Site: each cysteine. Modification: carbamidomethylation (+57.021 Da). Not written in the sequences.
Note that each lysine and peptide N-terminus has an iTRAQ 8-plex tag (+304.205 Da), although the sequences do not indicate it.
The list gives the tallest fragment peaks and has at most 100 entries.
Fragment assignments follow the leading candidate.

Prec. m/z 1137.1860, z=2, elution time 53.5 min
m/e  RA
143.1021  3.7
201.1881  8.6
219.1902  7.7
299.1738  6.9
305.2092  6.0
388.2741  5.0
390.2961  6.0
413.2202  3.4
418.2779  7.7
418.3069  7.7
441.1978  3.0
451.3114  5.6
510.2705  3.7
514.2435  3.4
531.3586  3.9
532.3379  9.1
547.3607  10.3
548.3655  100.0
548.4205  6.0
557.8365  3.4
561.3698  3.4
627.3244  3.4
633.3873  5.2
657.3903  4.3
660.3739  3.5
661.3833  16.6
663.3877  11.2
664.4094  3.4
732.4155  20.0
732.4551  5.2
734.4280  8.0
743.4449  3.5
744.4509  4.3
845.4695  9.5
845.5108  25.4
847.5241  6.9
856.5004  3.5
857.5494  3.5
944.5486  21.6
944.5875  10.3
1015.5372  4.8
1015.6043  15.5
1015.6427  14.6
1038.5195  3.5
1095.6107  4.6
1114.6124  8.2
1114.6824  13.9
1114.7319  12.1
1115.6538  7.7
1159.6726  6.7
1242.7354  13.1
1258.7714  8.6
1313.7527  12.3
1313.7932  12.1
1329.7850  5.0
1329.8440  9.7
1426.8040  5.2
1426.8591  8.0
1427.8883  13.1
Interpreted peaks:
451.3114	y1 +K
548.3655	y2 +P
663.3877	y3 +D
734.4280	y4 +A
847.5241	y5 +I
1258.7714	y9
1329.7850	y10 +A
532.3379	b2 +IN
661.3833	b3 +E
732.4155	b4 +A
845.5108	b5 +I
944.5875	b6 +V
1015.6043	b7 +A
1114.6824	b8 +V
1242.7354	b9 +Q
1313.7932	b10 +A
1426.8591	b11 +I
390.2961	a1
633.3873	a3
299.1738	int(AVQ)
Peptide candidates:
* INEAIVAVQAIIADPK (0.99)
Modifications: only the fixed ones | Molecular formula: C89[13C]14H177N25[15N]2O29 | Source protein: RNA transcription, translation and transport factor protein (RTRAF, A0ABI7WF16) | Position in protein: 213-228 | Species: Felis catus | Observed mass: 2272.357 Da | Order not shown by the fragments: I1-N2

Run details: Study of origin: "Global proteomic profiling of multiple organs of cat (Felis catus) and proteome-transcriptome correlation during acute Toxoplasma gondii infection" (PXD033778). Material from Felis catus was analysed. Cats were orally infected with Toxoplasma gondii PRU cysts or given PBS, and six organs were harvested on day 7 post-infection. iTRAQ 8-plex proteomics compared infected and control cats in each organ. The protease here was trypsin. Analysis was carried out on TripleTOF 5600.